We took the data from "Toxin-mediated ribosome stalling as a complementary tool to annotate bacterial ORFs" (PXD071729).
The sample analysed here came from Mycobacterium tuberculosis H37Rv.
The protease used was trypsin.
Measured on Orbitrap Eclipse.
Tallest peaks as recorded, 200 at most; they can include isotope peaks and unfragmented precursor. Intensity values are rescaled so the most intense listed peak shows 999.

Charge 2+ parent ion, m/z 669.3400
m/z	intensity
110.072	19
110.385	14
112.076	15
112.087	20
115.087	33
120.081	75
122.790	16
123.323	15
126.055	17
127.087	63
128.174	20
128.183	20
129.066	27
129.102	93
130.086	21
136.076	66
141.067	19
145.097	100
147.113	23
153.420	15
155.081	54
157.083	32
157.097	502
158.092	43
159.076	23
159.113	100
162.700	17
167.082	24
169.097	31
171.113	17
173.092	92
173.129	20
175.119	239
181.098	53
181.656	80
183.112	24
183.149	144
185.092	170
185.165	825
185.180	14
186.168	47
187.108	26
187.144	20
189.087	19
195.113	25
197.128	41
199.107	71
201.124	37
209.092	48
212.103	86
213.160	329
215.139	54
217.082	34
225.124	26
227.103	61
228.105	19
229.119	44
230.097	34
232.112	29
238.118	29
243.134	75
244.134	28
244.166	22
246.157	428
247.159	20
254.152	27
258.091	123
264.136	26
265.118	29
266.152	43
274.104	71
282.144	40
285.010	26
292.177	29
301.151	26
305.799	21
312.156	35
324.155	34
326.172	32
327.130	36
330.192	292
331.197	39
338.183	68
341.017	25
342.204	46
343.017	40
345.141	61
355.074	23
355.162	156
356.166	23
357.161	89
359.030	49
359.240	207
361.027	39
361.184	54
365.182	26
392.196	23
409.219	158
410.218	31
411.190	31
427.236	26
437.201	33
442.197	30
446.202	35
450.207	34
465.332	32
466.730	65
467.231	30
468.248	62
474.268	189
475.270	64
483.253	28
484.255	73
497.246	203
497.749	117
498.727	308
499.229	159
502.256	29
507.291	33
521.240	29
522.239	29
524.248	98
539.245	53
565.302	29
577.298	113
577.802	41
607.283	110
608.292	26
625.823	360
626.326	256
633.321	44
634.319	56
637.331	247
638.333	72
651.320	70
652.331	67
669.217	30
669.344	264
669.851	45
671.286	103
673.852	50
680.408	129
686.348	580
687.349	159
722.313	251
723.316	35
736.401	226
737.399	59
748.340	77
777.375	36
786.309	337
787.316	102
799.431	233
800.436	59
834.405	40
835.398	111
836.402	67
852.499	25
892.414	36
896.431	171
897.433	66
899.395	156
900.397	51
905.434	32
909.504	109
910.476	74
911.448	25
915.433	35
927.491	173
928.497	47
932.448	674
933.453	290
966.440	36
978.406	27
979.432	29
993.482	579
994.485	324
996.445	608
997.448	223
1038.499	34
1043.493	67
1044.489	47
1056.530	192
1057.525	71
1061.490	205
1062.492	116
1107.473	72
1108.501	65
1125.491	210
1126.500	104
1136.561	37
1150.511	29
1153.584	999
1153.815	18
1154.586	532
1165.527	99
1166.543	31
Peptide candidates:
1. SPPEQLPDDIAR (99%)
Calculated mass: 1336.6623 Da
Precursor mass error: +2.4 ppm
Matched intensity: 32%
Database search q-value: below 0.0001
Protein's organism: Mycobacterium tuberculosis
Precursor neutral mass: 1336.665 Da
Assignments: 112.09 (imm. R-17), 157.10 (a2), 158.09 (y1-17), 167.08 (b2-18), 175.12 (y1), 185.09 (b2), 246.16 (y2), 247.16 (y2 isotope), 254.15 (a3), 264.14 (b3-18), 282.14 (b3), 324.16 (internal-PPE), 326.17 (internal-LPD), 355.16 (internal-PEQ), 356.17 (internal-PEQ isotope), 359.24 (y3), 411.19 (b4), 468.25 (internal-PEQL), 474.27 (y4), 475.27 (y4 isotope), 521.24 (b5-18), 539.25 (b5), 565.30 (internal-PPEQL), 577.30 (y10^2), 577.80 (y10^2 isotope), 625.82 (y11^2), 626.33 (y11^2 isotope), 634.32 (b6-18), 652.33 (b6), 686.35 (y6), 687.35 (y6 isotope), 799.43 (y7), 800.44 (y7 isotope), 927.49 (y8), 928.50 (y8 isotope), 979.43 (b9), 1056.53 (y9), 1057.53 (y9 isotope), 1136.56 (y10-17), 1153.58 (y10), 1154.59 (y10 isotope)
Looks chimeric with: VIEPIDM[+15.9949]DAYR [z=2] - 213.16 (b2), 338.18 (y2), 342.20 (b3), 409.22 (y3), 524.25 (y4), 671.29 (y5), 786.31 (y6), 899.40 (y7), 996.45 (y8), 1125.49 (y9)